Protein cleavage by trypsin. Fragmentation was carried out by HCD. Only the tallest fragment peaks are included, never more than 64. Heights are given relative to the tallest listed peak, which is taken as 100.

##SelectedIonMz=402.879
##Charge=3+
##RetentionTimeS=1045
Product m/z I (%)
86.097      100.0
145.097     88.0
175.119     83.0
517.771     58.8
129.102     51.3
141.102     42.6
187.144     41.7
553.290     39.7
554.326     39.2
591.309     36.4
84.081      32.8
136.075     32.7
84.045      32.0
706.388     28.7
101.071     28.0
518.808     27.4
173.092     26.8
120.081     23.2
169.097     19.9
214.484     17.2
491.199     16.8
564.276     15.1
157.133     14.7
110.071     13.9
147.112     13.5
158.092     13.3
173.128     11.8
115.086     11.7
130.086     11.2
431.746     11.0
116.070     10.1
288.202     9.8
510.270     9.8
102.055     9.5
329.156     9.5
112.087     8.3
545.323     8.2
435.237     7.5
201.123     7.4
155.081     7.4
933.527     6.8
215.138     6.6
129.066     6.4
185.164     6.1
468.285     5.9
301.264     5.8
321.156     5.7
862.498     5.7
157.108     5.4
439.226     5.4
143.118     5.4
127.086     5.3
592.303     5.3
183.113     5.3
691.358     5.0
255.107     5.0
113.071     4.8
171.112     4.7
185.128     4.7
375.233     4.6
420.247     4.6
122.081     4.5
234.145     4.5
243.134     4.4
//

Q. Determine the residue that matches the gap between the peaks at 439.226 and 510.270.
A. The interval measures 71.044 and matches alanine (A), residue mass 71.037.

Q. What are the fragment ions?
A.
| m/z | ion |
|---|---|
| 175.119 | y(1) |
| 439.226 | y(3) |
| 510.270 | y(4) |
| 706.388 | y(6) |
| 431.746 | y(7)++ |
| 517.771 | y(9)++ |
| 553.290 | y(10)++ |
| 173.092 | b(2) |
| 157.108 | y(1)-H2O |
| 158.092 | y(1)-NH3 |
| 321.156 | y(2)-NH3 |
| 592.303 | y(5)-NH3 |
| 155.081 | b(2)-H2O |
| 145.097 | a(2) |
| 329.156 | internal-GDR |
| 112.087 | imm. R-NH3 |
| 136.075 | imm. Y |

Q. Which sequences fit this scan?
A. TAGDRPVATYR
Posterior probability: 0.99
Runners-up: none in contention

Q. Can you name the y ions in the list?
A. y1, y3, y4, y6, y7, y9 and y10.

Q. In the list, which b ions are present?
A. b2.